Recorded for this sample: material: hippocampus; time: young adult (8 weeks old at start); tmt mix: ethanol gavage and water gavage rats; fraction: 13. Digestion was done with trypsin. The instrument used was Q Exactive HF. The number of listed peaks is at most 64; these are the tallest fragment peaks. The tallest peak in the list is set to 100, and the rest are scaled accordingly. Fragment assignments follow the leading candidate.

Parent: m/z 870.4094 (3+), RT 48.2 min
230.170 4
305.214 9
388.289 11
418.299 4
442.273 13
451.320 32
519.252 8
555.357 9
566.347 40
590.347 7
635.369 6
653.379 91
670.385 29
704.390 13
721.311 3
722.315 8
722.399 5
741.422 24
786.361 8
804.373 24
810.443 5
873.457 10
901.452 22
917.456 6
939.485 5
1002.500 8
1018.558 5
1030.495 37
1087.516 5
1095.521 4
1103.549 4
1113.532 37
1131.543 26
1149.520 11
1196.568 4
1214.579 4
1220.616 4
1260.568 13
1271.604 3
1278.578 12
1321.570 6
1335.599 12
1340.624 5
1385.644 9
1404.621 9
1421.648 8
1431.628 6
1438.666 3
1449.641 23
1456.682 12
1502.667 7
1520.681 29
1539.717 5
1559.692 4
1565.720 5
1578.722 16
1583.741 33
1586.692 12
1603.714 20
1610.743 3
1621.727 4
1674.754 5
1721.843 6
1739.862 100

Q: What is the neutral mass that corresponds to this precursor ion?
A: 2608.206 Da, where the mass equals 3 times (m/z − 1.00728).

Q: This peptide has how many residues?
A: 18 amino acid residues.

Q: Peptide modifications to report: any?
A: Yes, namely a TMTpro tag on the N-terminus, carbamidomethylation on C5, oxidation on M8, trioxidation on C15 and a TMTpro tag on K18.

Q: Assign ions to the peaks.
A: 305.21 (intact tag) | 442.27 (b1) | 451.32 (y1) | 555.36 (b2) | 566.35 (y2) | 635.37 (y3-H2O) | 653.38 (y3) | 670.39 (b3) | 741.42 (b4) | 786.36 (y4-H2O) | 804.37 (y4) | 873.46 (a5) | 901.45 (b5) | 917.46 (y5) | 1002.50 (a6) | 1030.50 (b6) | 1103.55 (a7) | 1113.53 (b7-H2O) | 1131.54 (b7) | 1214.58 (b8-CH4SO) | 1260.57 (b8-H2O) | 1271.60 (b9-CH4SO) | 1278.58 (b8) | 1335.60 (b9) | 1385.64 (b10-CH4SO) | 1421.65 (a10) | 1431.63 (b10-H2O) | 1449.64 (b10) | 1456.68 (b11-CH4SO) | 1502.67 (b11-H2O) | 1520.68 (b11) | 1603.71 (b12-H2O) | 1621.73 (b12) | 1674.75 (b13-H2O)

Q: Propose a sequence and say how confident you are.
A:
* [TMTpro]-HLDAC[Carbamidomethyl]ETM[Oxidation]GNATAIC[Trioxidation]SDK[TMTpro] | probable

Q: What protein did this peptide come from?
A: Plasma membrane calcium-transporting ATPase 2 (Atp2b2, P11506), residues 483 to 500; the same sequence is also encoded elsewhere (other genes: 4).

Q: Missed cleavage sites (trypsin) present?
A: None were missed.